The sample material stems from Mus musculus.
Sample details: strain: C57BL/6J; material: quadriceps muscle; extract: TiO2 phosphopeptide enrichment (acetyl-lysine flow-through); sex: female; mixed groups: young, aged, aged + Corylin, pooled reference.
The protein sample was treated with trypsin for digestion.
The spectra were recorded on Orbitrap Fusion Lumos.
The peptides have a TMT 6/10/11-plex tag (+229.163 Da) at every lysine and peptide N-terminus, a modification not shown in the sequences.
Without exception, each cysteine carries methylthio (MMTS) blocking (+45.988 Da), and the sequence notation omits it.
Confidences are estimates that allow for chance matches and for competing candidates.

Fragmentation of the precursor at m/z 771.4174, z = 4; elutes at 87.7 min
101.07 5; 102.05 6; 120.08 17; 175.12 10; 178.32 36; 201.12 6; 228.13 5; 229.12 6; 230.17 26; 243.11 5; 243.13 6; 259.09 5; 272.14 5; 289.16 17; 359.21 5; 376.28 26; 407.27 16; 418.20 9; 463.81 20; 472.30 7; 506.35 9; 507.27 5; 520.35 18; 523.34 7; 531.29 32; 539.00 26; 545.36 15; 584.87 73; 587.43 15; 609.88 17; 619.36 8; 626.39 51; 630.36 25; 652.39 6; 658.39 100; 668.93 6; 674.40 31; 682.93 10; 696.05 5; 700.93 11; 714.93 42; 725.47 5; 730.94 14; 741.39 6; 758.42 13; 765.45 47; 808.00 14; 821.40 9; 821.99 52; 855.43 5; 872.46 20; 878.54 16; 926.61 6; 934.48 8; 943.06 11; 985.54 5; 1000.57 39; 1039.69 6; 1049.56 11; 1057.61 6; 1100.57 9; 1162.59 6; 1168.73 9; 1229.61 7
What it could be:
1) ELFLKEEIS(+79.97)LLEDLNQVIENR: 99%
Modifications: phosphorylation on S9; Monoisotopic mass: 3081.6405 Da; Mass error: +0.0 ppm; Matched intensity: 49%; Bonds covered: 17 of 20; Protein match: Sarcalumenin (Srl, Q7TQ48)
What each peak is:
175.12,y1
289.16,y2
418.20,y3
531.29,y4
630.36,y5
758.42,y6
872.46,y7
985.54,y8
1100.57,y9
1229.61,y10
359.21,b1
472.30,b2
619.36,b3
545.36,b5²⁺
609.88,b6²⁺
674.40,b7²⁺
730.94,b8²⁺
1049.56,b13²⁺
272.14,y2-NH3
741.39,y6-NH3
855.43,y7-NH3
765.45,b9-H3PO4²⁺
821.99,b10-H3PO4²⁺
878.54,b11-H3PO4²⁺
943.06,b12-H3PO4²⁺
1000.57,b13-H3PO4²⁺
201.12,int. DL-CO
228.13,int. LN
229.12,int. DL
243.11,int. NQ
243.13,int. EI
259.09,int. EE
101.07,immonium Q
102.05,immonium E
120.08,immonium F
230.17,whole tag